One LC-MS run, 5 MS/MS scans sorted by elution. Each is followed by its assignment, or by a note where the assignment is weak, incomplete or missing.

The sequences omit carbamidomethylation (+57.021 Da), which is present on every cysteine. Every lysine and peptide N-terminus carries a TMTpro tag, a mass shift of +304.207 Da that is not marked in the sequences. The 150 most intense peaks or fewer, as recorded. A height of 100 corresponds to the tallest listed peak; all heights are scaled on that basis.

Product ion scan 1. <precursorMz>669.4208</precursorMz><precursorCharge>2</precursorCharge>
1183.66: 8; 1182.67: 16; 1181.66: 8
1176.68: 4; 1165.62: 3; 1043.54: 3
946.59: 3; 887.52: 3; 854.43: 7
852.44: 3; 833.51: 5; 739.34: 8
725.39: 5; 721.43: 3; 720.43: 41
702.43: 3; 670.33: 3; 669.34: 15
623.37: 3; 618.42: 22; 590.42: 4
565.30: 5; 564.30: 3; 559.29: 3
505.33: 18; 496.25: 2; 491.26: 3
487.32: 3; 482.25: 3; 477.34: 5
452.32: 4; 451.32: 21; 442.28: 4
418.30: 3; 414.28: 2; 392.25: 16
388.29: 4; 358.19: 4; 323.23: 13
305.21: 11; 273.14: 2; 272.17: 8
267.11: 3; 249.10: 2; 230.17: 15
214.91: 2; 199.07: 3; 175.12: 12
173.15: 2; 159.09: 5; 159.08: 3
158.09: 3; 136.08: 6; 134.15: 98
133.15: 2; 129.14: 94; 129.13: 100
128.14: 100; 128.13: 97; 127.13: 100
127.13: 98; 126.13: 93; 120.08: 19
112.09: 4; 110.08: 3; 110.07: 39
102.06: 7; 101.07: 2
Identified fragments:
451.32,y1 +K
623.37,y3 +GD
720.43,y4 +P
833.51,y5 +L
946.59,y6 +I
392.25,b1 +S
505.33,b2 +I
618.42,b3 +L
887.52,b6 +PGD
487.32,b2-H2O
477.34,a2
590.42,a3
126.13,reporter ion
127.13,reporter ion
127.13,reporter ion
128.13,reporter ion
128.14,reporter ion
129.13,reporter ion
129.14,reporter ion
133.15,reporter ion
134.15,reporter ion
721.43,y4 isotope
Candidates, best first:
#1 SILPGDK, 65%

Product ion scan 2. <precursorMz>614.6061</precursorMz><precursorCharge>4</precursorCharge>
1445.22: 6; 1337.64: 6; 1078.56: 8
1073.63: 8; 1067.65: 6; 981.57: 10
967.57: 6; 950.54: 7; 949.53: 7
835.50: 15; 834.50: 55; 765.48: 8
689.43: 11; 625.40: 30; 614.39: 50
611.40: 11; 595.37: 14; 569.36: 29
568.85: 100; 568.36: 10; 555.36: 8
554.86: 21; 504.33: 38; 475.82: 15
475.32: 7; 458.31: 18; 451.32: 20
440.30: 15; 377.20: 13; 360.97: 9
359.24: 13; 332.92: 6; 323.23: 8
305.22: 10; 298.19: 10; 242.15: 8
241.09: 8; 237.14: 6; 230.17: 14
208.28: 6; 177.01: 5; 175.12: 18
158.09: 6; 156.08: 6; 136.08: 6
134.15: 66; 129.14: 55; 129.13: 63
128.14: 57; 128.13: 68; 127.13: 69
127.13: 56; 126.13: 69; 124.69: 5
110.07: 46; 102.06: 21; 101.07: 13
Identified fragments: none made
Candidates, best first: no peptide assigned

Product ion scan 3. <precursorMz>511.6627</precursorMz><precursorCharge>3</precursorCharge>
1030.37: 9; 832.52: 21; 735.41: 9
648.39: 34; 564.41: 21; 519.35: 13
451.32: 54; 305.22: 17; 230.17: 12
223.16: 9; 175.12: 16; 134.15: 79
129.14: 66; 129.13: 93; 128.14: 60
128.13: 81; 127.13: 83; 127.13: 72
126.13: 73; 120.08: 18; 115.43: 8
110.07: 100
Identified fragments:
451.32,y1 +K
564.41,y2 +L
519.35,b2 +TL
648.39,b3 +E
832.52,b5 +LA
110.07,imm(H)
305.22,tag ion
126.13,reporter ion
127.13,reporter ion
127.13,reporter ion
128.13,reporter ion
128.14,reporter ion
129.13,reporter ion
129.14,reporter ion
134.15,reporter ion
Candidates, best first:
#1 TLELAHLK, 90%
Modified residues: only the fixed ones
Matched intensity: 91%
Order taken from the database: T1-L2, L4-A5

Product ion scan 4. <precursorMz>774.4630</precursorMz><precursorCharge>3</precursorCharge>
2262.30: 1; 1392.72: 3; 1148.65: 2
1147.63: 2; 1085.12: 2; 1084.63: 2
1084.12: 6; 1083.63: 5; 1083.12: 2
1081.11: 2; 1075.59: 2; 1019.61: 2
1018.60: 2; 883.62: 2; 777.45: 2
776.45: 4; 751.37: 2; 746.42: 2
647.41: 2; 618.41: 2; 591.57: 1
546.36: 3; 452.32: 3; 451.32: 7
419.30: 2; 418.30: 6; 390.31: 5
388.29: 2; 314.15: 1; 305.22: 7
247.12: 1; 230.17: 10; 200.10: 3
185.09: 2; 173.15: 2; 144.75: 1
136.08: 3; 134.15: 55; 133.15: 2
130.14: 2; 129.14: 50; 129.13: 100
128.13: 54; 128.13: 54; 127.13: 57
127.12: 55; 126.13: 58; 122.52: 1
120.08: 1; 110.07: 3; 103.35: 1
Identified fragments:
451.32,y1 +K
883.62,y2 +K
418.30,b1 +L
546.36,b2 +Q
647.41,b3 +T
776.45,b4 +E
1147.63,b7 +LEE
390.31,a1
136.08,imm(Y)
305.22,tag ion
126.13,reporter ion
127.12,reporter ion
127.13,reporter ion
128.13,reporter ion
128.13,reporter ion
129.13,reporter ion
129.14,reporter ion
130.14,reporter ion
133.15,reporter ion
134.15,reporter ion
419.30,b1 isotope
452.32,y1 isotope
777.45,b4 isotope
Candidates, best first:
#1 LQTELEEQYKK, 90%
Modified residues: only the fixed ones
Matched intensity: 89%
Order taken from the database: L5-E7, Q8-Y9

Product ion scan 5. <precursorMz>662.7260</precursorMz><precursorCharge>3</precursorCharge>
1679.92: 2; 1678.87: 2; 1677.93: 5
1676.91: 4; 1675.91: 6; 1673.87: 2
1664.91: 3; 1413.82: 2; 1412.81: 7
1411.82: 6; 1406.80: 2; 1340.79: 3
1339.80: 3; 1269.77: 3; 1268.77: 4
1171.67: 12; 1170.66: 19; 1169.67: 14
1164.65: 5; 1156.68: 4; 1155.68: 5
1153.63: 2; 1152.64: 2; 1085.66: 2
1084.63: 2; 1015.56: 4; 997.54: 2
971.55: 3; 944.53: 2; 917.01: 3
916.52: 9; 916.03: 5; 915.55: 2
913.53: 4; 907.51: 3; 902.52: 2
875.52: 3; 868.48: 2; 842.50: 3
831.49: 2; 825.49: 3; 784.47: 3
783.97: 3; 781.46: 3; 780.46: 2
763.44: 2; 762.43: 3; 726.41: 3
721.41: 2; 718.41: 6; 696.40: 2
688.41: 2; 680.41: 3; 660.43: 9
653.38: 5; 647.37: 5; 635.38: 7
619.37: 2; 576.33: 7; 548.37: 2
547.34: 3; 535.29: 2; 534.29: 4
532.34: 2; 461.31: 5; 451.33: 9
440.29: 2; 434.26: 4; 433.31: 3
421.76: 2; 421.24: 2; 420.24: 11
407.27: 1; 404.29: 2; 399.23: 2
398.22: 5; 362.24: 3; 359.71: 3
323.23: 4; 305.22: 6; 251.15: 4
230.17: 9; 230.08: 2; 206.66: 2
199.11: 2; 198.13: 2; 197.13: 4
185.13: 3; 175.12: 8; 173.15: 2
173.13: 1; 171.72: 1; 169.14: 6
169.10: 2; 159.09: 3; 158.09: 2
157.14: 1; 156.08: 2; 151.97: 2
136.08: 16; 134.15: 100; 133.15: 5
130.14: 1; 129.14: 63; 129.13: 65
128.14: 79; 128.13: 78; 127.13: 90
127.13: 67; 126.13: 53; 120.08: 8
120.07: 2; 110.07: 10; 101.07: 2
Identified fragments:
175.12,y1 +R
842.50,y8
421.76,y8 2+
971.55,y9 +E
1084.63,y10 +I
1411.82,y13 +LVD
902.52,b6
158.09,y1-NH3
825.49,y8-NH3
547.34,a3
101.07,imm(Q)
126.13,reporter ion
127.13,reporter ion
127.13,reporter ion
128.13,reporter ion
128.14,reporter ion
129.13,reporter ion
129.14,reporter ion
130.14,reporter ion
133.15,reporter ion
134.15,reporter ion
1412.81,y13 isotope
1413.82,y13 2nd isotope
Candidates, best first:
#1 AAQLVDIELSPVSALR, 25%

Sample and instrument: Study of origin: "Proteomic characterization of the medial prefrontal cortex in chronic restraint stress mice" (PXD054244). Sample organism: Mus musculus. Medial prefrontal cortex lysed in SDS buffer with protease inhibitors, reduced with DTT, alkylated with iodoacetamide, acetone precipitated, digested, TMT labelled; LC-MS/MS on Orbitrap Fusion Lumos. Recorded for this sample: material: medial prefrontal cortex. Peptides were produced with trypsin as the protease. Tandem mass spectra were obtained on Orbitrap Fusion Lumos.